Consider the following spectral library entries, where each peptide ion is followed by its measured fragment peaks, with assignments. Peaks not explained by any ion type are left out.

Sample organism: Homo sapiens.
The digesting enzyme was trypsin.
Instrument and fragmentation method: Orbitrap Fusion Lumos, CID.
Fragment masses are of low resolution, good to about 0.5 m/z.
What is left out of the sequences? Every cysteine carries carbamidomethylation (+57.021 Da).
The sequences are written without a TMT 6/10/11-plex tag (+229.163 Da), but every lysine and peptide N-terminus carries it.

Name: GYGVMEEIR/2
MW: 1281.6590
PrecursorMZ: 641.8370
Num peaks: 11
288.24 46 y2
417.28 13 y3
588.42 8 b4-H2O
606.43 17 b4
632.98 25 precursor-H2O 2+
737.45 14 b5
833.49 9 y7
866.56 31 b6
967.58 8 a7
995.55 100 b7
1108.65 14 b8
Confidence: 0.99

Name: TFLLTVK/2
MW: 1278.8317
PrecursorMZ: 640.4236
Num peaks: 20
303.26 9 a1
331.27 35 b1
376.34 82 y1
450.37 9 a2
460.38 6 b2-H2O
475.43 46 y2
478.40 48 b2
563.43 19 a3
576.41 100 y3
591.44 96 b3
631.48 79 precursor-H2O 2+
676.56 8 a4
689.55 99 y4
704.54 84 b4
787.60 9 b5-H2O
802.63 49 y5
805.57 45 b5
886.66 31 b6-H2O
904.65 31 b6
949.74 78 y6
Confidence: 0.99

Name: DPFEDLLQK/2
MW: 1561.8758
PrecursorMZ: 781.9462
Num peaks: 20
345.28 48 b1
376.35 14 y1
487.40 3 y2-NH3
504.43 15 y2
589.42 4 b3
609.99 3 y8 2+
617.52 12 y3
690.49 3 a4
718.52 13 b4
730.64 56 y4
773.19 15 precursor-H2O 2+
833.48 53 b5
845.66 16 y5
946.59 11 b6
974.62 7 y6
1059.64 13 b7
1060.63 3 b7 isotope
1187.72 12 b8
1218.89 100 y8
1220.03 3 y8 isotope
Confidence: 0.99

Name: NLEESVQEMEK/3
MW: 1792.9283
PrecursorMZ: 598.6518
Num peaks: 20
376.29 49 y1
438.27 9 y5-H2O 2+
442.28 27 b6-H2O 2+
447.23 16 y5 2+
451.36 12 b6 2+
505.38 59 y2
515.35 9 b7 2+
579.93 100 b8 2+
592.75 10 precursor-H2O 3+
636.45 30 y3
645.49 27 b9 2+
709.91 32 b10 2+
715.41 7 b4
765.46 18 y4
784.47 6 b5-H2O
802.58 8 b5
893.60 8 y5
901.56 25 b6
1029.65 9 b7
1158.61 7 b8
Confidence: 0.99

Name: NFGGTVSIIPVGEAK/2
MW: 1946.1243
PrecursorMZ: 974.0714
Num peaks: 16
376.29 11 y1
447.39 17 y2
633.49 15 y4
706.47 13 b5
805.57 17 b6
829.59 100 y6
830.60 67 y6 isotope
892.67 17 b7
942.77 37 y7
943.71 29 y7 isotope
987.65 14 b8-H2O
988.63 19 b8-NH3
1005.65 21 b8
1118.74 51 b9
1142.79 17 y9
1241.84 10 y10
Confidence: 0.99